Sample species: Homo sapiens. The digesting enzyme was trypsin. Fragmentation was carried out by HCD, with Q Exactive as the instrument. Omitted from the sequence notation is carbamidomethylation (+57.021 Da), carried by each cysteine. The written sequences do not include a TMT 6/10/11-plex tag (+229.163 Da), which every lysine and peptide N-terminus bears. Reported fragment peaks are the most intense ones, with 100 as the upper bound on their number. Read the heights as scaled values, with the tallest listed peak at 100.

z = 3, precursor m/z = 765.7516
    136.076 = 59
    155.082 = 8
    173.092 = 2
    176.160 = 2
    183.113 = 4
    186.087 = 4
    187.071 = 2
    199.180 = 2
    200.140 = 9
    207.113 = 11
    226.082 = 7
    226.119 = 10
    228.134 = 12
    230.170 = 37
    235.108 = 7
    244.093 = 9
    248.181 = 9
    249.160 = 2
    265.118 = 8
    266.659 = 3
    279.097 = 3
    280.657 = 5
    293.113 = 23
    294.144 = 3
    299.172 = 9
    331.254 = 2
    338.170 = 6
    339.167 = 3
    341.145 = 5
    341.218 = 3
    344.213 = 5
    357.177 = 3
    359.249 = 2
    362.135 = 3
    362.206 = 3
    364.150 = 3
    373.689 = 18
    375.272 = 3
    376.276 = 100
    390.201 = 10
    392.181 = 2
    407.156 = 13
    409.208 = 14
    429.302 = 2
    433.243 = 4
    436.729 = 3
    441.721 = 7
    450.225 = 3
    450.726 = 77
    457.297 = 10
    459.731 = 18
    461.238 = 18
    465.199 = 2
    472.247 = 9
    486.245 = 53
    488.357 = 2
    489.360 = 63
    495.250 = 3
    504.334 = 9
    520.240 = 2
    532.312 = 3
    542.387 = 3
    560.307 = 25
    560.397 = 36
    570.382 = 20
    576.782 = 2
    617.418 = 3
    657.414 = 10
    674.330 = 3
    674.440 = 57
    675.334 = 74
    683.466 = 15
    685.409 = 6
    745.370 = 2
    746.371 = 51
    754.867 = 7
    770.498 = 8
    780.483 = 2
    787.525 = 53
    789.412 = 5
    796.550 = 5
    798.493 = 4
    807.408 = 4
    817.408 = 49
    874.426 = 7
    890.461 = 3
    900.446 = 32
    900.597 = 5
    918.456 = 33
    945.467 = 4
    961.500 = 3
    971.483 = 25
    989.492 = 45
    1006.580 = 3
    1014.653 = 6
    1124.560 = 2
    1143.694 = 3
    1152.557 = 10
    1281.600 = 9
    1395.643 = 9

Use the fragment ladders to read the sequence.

The precursor at m/z 765.7516, charge 3+, has a neutral mass of 2294.233 Da.

y series, read from the C-terminus, starting from water plus a proton (19.018):
y1 376.276: +357.258 = K(+229.16)
y2 489.360: +113.084 = L/I
y3 560.397: +71.037 = A
y4 674.440: +114.043 = N
y5 787.525: +113.085 = L/I
y7 1014.653: +227.128 = possibly A + R, or L/I + N, or Q + V (order not shown)
y8 1143.694: +129.041 = E
The whole peptide (MH+) lies 1151.55 above the last y ion, matching residues not identified by this step

Beginning at a proton (1.007), read the b ions from the N-terminus:
b1 390.201: +389.194 = C(+57.02) with the terminal +229.16
b2 461.238: +71.037 = A
b3 560.307: +99.069 = V
b4 675.334: +115.027 = D
b5 746.371: +71.037 = A
b6 817.408: +71.037 = A
b7 918.456: +101.048 = T
b8 989.492: +71.036 = A
b9 1152.557: +163.065 = Y
b10 1281.600: +129.043 = E
b11 1395.643: +114.043 = N

Given the precursor mass, the b ion at 1395.643 and the y ion at 787.525 break bonds that are 113.08 apart: L/I

The matching sequence is CAVDAATAYENILNAIK, which has a calculated mass of 2294.235 Da. The masses do not tell L from I, so that choice is not read from the ladders.

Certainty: 0.99
Explained peaks: 376.276 -> y1, 489.360 -> y2, 560.397 -> y3, 674.440 -> y4, 787.525 -> y5, 1014.653 -> y7, 1143.694 -> y8, 390.201 -> b1, 461.238 -> b2, 560.307 -> b3, 675.334 -> b4, 746.371 -> b5, 817.408 -> b6, 918.456 -> b7, 989.492 -> b8, 1152.557 -> b9, 1281.600 -> b10, 1395.643 -> b11, 359.249 -> y1-NH3, 542.387 -> y3-H2O, 657.414 -> y4-NH3, 770.498 -> y5-NH3, 900.446 -> b7-H2O, 971.483 -> b8-H2O, 362.206 -> a1, 433.243 -> a2, 532.312 -> a3, 789.412 -> a6, 890.461 -> a7, 961.500 -> a8, 1124.560 -> a9, 155.082 -> AT-H2O internal, 173.092 -> AT internal, 186.087 -> NA internal, 187.071 -> DA internal, 200.140 -> NI-CO internal, 207.113 -> AY-CO internal, 226.082 -> EN-H2O internal, 228.134 -> NI internal, 235.108 -> AY internal, 244.093 -> EN internal, 265.118 -> YE-CO internal, 293.113 -> YE internal, 299.172 -> LNA internal, 339.167 -> ENI-H2O internal, 341.218 -> NIL internal, 357.177 -> ENI internal, 364.150 -> AYE internal, 407.156 -> YEN internal, 465.199 -> TAYE internal, 520.240 -> YENI internal, 136.076 -> Y immonium, 230.170 -> intact tag